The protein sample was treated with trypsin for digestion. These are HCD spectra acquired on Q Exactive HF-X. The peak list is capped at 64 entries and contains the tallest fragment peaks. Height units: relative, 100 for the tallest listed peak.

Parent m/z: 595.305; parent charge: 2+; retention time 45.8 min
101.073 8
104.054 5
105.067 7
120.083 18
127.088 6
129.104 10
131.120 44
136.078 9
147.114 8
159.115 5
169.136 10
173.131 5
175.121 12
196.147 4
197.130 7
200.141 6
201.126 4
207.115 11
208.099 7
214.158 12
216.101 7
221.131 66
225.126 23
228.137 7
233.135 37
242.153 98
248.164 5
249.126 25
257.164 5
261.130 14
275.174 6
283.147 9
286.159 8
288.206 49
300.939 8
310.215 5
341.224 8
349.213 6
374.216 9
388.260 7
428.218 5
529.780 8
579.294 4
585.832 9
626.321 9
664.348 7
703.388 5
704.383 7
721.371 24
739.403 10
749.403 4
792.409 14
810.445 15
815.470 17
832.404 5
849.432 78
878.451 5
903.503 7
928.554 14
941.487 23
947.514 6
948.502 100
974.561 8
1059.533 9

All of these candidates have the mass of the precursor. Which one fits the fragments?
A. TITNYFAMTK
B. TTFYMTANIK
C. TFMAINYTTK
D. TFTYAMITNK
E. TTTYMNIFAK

C
Tally of matched b and y ions: 2 for A, 1 for B, 8 for C, 3 for D and 1 for E.

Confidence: very high
Interpreted peaks:
mz,ion
104.054,M immonium
120.083,F immonium
129.104,y1-H2O
136.078,Y immonium
147.114,y1
221.131,a2
248.164,y2
249.126,b2
349.213,y3
626.321,y5
739.403,y6
810.445,y7
941.487,y8